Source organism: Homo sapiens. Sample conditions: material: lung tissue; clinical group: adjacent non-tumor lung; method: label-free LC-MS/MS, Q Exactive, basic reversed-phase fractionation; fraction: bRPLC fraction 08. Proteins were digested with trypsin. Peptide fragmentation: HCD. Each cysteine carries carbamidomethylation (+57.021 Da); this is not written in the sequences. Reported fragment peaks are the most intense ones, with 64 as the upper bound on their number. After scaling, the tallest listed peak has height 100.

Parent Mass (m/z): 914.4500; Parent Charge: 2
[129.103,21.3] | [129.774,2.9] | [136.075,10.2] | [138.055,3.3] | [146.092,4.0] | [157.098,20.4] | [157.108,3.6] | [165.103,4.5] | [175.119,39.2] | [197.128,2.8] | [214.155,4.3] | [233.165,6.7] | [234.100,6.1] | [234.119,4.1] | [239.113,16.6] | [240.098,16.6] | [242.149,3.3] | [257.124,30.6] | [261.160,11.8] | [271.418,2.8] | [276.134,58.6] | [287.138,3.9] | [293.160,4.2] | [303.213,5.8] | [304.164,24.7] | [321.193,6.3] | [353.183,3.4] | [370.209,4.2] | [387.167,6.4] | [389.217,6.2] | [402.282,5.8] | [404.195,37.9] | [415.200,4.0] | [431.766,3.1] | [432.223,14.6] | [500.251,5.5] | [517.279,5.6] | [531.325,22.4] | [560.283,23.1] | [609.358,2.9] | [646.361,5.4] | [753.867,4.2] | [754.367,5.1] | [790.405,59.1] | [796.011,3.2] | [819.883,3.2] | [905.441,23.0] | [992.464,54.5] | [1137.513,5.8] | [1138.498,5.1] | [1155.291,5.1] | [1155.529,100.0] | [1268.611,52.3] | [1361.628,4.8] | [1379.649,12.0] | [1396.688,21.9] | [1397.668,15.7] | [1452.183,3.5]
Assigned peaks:
- 1155.529: y10
- 790.405: y7
- 276.134: internal FQ
- 992.464: y9
- 1268.611: y11
- 175.119: y1
- 404.195: internal FQQ
- 257.124: internal QQ
- 304.164: b2
- 560.283: b4
- 905.441: y8
- 531.325: y4
- 129.103: a1
- 157.098: b1
- 432.223: b3
- 1379.649: y12-NH3
- 136.075: immonium Y
- 402.282: y3
- 303.213: y2
- 1137.513: y10-H2O
- 517.279: internal FQQI
- 1138.498: y10-NH3
- 754.367: y13-H2O++ isotope
- 214.155: internal QI-CO
- 370.209: internal QQI
- 753.867: y13-H2O++
- 415.200: b3-NH3
- 157.108: y1-H2O
- 242.149: internal QI
Call: [Carbamyl]-LFQQIYSDGSDEVKR
Reliability: confident
Modifications: carbamylation on the N-terminus
Molecular formula: C79H122N22O28
Precursor mass error: +3.0 ppm
Share of listed intensity explained: 78%
Bonds covered: 12 of 14
From protein: Protein SGT1 homolog (SUGT1, Q9Y2Z0)
Residues: 312-326
Protein's organism: Homo sapiens
Precursor neutral mass: 1826.885 Da
Order not shown by the fragments: G9-D11